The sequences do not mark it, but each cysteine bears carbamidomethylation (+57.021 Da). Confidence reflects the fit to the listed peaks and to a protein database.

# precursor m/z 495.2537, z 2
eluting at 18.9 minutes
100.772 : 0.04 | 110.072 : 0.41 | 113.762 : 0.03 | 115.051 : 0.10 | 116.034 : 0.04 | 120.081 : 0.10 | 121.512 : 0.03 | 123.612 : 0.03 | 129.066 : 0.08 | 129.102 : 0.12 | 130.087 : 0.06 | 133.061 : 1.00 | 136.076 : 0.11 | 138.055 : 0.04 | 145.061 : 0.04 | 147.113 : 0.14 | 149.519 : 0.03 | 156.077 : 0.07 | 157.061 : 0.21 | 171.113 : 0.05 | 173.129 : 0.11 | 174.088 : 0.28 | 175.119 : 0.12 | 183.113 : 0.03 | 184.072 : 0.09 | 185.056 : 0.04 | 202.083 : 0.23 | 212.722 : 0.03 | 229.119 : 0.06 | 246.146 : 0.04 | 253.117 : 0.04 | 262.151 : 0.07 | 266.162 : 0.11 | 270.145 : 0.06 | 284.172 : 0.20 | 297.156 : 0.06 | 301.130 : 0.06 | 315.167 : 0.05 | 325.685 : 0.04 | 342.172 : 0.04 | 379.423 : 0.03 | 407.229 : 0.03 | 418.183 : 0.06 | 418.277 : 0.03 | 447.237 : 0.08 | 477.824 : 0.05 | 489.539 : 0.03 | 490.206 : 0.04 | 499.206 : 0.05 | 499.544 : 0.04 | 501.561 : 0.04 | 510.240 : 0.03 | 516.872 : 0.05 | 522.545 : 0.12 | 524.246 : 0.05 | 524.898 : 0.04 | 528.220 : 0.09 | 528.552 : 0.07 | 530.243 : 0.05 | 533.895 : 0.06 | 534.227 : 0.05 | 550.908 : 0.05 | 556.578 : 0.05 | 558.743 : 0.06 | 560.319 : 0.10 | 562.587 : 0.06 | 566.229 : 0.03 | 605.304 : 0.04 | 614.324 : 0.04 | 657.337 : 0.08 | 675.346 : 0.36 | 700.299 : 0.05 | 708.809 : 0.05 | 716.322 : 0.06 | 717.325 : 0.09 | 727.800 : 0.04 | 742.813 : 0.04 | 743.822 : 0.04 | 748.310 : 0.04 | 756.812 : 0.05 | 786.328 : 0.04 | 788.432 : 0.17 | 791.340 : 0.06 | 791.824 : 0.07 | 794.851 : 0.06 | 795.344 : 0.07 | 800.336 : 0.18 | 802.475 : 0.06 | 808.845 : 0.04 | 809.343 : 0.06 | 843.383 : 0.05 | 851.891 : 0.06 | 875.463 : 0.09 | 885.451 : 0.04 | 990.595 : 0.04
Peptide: NSIDLYHK
Certainty: 0.90
Alternative assignments: none found
Precursor error: -5.0 ppm
Share of listed intensity explained: 35%
Bonds covered: 7 of 7
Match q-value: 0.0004
Residues whose order the peaks leave open: none
Interpreted peaks:
- imm. H, 110.07
- y1-H2O, 129.10
- y1-NH3, 130.09
- imm. Y, 136.08
- y1, 147.11
- a2, 174.09
- b2-H2O, 184.07
- b2-NH3, 185.06
- b2, 202.08
- y2-H2O, 266.16
- y2, 284.17
- b3-H2O, 297.16
- b3, 315.17
- y3, 447.24
- y4, 560.32
- y5-H2O, 657.34
- y5, 675.35
- y6, 788.43
- y7, 875.46

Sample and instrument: Species listed for the study: Homo sapiens and Mycobacterium tuberculosis H37Rv. Conditions of this sample: material: exhaled breath condensate; extract: total protein, trypsin digest. The peptides come from proteins digested with trypsin. Instrument used: Q Exactive HF-X.